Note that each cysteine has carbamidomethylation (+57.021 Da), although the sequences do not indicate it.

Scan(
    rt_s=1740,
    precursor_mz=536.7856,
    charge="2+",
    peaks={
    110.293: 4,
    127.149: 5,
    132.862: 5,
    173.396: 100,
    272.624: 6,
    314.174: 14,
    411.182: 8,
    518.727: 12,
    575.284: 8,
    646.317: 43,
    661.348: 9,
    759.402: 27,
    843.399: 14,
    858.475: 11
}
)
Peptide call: VDVLAQ[+0.9840]EAAR (prob. 85%)
Modifications: deamidation on Q6; Elemental formula: C45H77N13O17; Monoisotopic mass: 1071.5560 Da; Cleavages seen: 4 of 9; Protein match: ribonuclease H (rnhA, A0A0D8FYI5); Organism: Ferrimicrobium acidiphilum; Neutral mass: 1071.557 Da
Labelled peaks:
mz,ion
314.17,b3
575.28,y5
646.32,y6
759.40,y7
858.48,y8

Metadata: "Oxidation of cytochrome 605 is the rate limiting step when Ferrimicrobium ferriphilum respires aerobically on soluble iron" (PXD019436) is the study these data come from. The sample derives from Ferrimicrobium acidiphilum DSM 19497. Sample details: run type: fraction series; strain: DSM 19497; material: cells; fraction: basic reverse phase fraction 02. Enzyme: trypsin. Run on Orbitrap Fusion, fragmented with HCD.